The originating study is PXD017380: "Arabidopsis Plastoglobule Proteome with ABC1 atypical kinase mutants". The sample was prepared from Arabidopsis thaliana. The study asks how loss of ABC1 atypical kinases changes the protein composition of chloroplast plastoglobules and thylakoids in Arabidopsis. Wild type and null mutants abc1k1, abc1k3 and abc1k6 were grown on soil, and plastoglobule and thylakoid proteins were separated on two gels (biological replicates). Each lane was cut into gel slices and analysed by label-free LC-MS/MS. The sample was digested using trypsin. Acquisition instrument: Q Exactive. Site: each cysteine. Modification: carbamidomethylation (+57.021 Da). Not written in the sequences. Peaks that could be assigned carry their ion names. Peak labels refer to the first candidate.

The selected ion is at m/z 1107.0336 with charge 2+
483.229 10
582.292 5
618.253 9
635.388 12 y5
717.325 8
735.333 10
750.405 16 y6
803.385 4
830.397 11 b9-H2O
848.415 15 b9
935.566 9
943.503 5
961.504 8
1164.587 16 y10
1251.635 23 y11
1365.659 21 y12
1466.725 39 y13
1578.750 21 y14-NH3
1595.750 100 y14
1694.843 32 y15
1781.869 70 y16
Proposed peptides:
1. SSASVSVETNSNSNVDFVIEK [fairly high]
Mods: none
Chemical formula: C92H149N25O38
Backbone bonds with an ion: 9 of 20
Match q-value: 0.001
Peptide ends: one end was not made by the enzyme